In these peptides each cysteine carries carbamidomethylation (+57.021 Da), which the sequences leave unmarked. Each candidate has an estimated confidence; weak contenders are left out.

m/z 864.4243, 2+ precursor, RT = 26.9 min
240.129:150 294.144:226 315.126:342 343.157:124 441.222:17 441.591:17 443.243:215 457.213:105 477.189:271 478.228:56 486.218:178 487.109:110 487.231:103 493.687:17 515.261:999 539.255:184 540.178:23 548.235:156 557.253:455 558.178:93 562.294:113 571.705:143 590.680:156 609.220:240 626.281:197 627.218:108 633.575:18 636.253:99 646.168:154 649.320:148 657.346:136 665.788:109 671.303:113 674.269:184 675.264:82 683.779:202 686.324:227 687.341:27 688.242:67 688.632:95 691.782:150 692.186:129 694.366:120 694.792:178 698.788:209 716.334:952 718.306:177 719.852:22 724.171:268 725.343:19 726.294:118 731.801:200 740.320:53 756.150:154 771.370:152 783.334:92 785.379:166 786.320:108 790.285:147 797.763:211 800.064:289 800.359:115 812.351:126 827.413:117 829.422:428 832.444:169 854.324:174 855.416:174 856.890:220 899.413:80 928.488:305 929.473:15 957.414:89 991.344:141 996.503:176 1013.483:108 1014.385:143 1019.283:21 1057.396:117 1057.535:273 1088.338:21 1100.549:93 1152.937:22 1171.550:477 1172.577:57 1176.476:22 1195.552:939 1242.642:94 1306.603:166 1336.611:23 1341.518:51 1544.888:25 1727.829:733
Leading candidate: EINEANEVLSNPENR (probable)
Elemental formula: C70H114N22O29
Calculated monoisotopic mass: 1726.8122 Da
Mass error: +12.6 ppm
Bonds covered: 8 of 14
Residues whose order the peaks leave open: E1-N3, S10-N11, P12-R15
Assigned peaks: y4 515.261, y6 716.334, b11-H2O 1195.552, precursor 1727.829, y10 1171.550, b5 557.253, y7 829.422, y8 928.488, y9 1057.535, y12++ 686.324, b5-H2O 539.255, b4 486.218, precursor-H2O++ 855.416, b6 671.303, b8 899.413

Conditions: Species: Flavobacterium johnsoniae. Digested with trypsin. The instrument in this experiment was timsTOF Pro.